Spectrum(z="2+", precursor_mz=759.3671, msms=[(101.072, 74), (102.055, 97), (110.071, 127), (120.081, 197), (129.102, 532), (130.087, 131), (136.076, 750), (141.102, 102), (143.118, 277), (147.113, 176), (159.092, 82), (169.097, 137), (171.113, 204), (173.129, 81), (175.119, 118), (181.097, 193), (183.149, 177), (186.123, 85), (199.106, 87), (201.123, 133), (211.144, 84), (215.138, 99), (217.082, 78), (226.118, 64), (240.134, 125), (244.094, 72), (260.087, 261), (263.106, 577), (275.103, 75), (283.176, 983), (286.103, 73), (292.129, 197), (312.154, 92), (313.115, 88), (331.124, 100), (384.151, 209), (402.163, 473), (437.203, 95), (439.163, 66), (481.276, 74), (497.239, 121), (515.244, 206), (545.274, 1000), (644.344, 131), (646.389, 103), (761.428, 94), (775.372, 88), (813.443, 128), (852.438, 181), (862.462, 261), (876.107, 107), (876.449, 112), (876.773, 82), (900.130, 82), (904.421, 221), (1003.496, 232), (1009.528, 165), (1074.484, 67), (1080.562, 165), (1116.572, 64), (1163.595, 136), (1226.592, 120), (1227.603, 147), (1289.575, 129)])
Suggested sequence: SGDAAIVEMVPGKP[+15.9949]M (55%) / SGDAAIVEMVPGKPM[+15.9949] (35%) / SGDAAIVEMVP[+15.9949]GKPM (5%)
Too few site-determining ions to place the modification firmly.
Protein match: Elongation factor 1-alpha (eef1a, Q92005) | Location: 396-410 | Taxon: Danio rerio | Observed mass: 1516.720 Da
Interpreted peaks under the best match: 102.055 is imm E; 244.094 is internal-GDA; 260.087 is b3; 263.106 is y2; 283.176 is internal-PGK; 313.115 is b4-H2O; 331.124 is b4; 384.151 is b5-H2O; 402.163 is b5; 497.239 is b6-H2O; 515.244 is b6; 545.274 is y5; 644.344 is y6; 775.372 is y7; 904.421 is y8; 1003.496 is y9; 1116.572 is y10

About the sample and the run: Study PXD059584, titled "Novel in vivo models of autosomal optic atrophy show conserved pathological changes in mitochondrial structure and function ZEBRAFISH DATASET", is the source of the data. The sample is from Danio rerio. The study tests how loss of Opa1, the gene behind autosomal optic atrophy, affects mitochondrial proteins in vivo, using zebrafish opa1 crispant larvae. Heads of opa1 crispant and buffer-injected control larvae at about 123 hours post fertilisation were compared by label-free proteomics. The sample: material: larval heads. Protease for the digest: trypsin. The measurements were made on Q Exactive. Fragment peaks have been charge-reduced to 1+ wherever their charge could be determined.